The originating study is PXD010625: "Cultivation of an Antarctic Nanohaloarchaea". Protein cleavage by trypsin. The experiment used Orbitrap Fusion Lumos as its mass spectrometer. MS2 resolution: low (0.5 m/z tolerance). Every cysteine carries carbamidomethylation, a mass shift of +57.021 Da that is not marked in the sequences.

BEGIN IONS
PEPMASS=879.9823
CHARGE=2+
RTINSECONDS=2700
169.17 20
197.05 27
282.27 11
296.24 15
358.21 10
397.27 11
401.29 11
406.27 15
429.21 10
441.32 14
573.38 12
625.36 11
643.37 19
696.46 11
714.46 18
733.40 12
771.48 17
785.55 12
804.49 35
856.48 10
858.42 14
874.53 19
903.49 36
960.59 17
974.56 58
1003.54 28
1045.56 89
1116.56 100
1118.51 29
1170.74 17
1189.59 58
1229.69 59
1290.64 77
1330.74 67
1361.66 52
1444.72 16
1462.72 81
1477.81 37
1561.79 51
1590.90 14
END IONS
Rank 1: APLFTLAAAVAIVDACR - secure
Modified residues: only the fixed ones | Calculated monoisotopic mass: 1757.9498 Da | Precursor error: +0.1 ppm | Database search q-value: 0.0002 | Observed mass: 1757.950 Da | Order taken from the database: A1-P2, I12-D14, A15-R17
Annotated peaks: 169.17 -> b2; 282.27 -> b3; 401.29 -> a4; 406.27 -> y3; 429.21 -> b4; 625.36 -> b6-H2O; 643.37 -> b6; 696.46 -> b7-H2O; 714.46 -> b7; 733.40 -> y6; 785.55 -> b8; 804.49 -> y7; 856.48 -> b9; 903.49 -> y8; 974.56 -> y9; 1045.56 -> y10; 1116.56 -> y11; 1229.69 -> y12; 1330.74 -> y13; 1477.81 -> y14; 1590.90 -> y15